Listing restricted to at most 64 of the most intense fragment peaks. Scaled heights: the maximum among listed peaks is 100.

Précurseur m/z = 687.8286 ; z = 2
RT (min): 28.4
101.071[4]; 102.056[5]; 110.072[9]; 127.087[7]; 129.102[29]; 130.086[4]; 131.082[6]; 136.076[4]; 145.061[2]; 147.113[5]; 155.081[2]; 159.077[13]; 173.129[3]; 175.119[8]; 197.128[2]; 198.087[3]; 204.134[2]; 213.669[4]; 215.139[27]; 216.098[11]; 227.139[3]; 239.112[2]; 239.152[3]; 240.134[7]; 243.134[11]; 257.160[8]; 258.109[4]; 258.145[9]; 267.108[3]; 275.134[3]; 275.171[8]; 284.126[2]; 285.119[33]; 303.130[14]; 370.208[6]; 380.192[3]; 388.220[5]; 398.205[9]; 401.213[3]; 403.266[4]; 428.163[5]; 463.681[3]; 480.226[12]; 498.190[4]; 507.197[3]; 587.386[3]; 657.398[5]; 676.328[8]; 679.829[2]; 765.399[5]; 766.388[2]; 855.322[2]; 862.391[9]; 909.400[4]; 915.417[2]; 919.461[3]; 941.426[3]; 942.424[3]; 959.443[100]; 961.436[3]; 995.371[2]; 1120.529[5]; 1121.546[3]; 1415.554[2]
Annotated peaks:
* 175.119 = y1 +R
* 401.213 = y3 +PE
* 676.328 = y6 +SST
* 862.391 = y8 +GE
* 959.443 = y9 +P
* 480.226 = y9(2+)
* 159.077 = b2 +SA
* 216.098 = b3 +G
* 303.130 = b4 +S
* 941.426 = y9-H2O
* 942.424 = y9-NH3
* 198.087 = b3-H2O
* 285.119 = b4-H2O
* 398.205 = b5-H2O
* 131.082 = a2
* 275.134 = a4
* 127.087 = internal-PG-CO
* 145.061 = internal-GS
* 155.081 = internal-PG
* 240.134 = internal-GSI-H2O
* 258.145 = internal-GSI
* 284.126 = internal-PGE
* 102.056 = imm(E)
Top candidate: SAGSIPGESSTPER (0.99)
Molecular formula: C55H91N17O24
Explained intensity: 57%
Cleavages seen: 8 of 13
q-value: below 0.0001
Organism: Dreissena polymorpha

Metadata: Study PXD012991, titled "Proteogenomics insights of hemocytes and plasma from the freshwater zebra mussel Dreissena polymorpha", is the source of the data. The analysed material came from Dreissena polymorpha. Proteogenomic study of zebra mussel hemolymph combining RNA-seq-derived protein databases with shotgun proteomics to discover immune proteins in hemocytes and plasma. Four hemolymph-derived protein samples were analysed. Digested with trypsin. MS instrument: Q Exactive.